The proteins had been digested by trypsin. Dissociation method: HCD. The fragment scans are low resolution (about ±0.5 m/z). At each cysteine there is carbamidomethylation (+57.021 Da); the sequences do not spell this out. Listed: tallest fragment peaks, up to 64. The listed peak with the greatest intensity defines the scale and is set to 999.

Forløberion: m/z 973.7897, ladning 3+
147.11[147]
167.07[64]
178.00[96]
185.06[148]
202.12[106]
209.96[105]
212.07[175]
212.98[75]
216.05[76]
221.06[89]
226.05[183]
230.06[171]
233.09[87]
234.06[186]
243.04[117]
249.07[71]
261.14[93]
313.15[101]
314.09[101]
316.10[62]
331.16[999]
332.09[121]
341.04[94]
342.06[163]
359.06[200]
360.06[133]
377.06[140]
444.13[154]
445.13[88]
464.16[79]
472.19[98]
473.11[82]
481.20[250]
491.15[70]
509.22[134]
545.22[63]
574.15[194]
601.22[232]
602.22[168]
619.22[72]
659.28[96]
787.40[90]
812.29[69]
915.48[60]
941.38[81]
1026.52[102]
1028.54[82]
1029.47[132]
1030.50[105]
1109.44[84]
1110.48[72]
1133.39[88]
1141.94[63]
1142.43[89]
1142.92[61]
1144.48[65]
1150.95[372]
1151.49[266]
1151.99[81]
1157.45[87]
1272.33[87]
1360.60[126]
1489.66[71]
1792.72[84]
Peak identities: 147.11 -> y1 +K, 234.06 -> y2 +S, 331.16 -> y3 +P, 444.13 -> y4 +L, 545.22 -> y5 +T, 659.28 -> y6 +N, 787.40 -> y7 +Q, 915.48 -> y8 +K, 1029.47 -> y9 +N, 1144.48 -> y10 +D, 1360.60 -> y12 +TD, 1489.66 -> y13 +E, 1792.72 -> y16 +SSE, 941.38 -> b8, 1028.54 -> b9 +S, 216.05 -> y2-H2O, 313.15 -> y3-H2O, 314.09 -> y3-NH3, 342.06 -> b3-H2O, 1109.44 -> b10-H2O, 185.06 -> a2, 1150.95 -> y21-H2O++ or y21-NH3++, 1030.50 -> y9 13C
Plausible peptides:
1. [Gln->pyro-Glu]-QTFLEPQNSVSSEETDDNKQNTLPSK	confident
PTMs: cyclisation to pyroglutamate on the N-terminus | Formula: C122H191N33O50 | Cleavages seen: 15 of 25 | Neutral mass: 2918.347 Da | Stretches of unproven order: Q1-N8, S11-E13, T15-D16